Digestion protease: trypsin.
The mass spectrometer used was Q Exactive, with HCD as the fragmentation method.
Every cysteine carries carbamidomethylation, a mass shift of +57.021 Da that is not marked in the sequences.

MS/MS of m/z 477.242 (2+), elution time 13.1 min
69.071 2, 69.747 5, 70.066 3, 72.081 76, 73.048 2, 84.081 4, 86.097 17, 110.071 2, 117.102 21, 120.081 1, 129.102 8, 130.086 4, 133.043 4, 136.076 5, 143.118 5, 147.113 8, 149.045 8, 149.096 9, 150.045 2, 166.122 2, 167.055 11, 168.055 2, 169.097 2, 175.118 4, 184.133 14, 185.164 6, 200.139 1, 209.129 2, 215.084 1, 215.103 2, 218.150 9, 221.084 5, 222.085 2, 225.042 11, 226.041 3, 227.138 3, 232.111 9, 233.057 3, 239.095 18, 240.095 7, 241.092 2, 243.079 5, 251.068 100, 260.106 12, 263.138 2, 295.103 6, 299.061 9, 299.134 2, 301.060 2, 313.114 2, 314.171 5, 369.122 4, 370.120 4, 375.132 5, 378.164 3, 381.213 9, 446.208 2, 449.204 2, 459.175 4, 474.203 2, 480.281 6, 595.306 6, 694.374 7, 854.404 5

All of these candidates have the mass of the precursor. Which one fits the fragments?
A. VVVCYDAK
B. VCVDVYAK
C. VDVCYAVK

VCVDVYAK, option B.

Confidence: confident
Fragment assignments: {"147.11": "y1", "218.15": "y2", "381.21": "y3", "480.28": "y4", "595.31": "y5", "694.37": "y6", "854.40": "y7", "260.11": "b2", "474.20": "b4", "129.10": "y1-H2O", "130.09": "y1-NH3", "200.14": "y2-H2O", "232.11": "a2", "446.21": "a4", "314.17": "internal-VDV", "375.13": "internal-CVD", "378.16": "internal-DVY", "449.20": "internal-DVYA", "72.08": "Imm-V", "84.08": "Imm-K-NH3", "133.04": "Imm-C(cam)", "136.08": "Imm-Y"}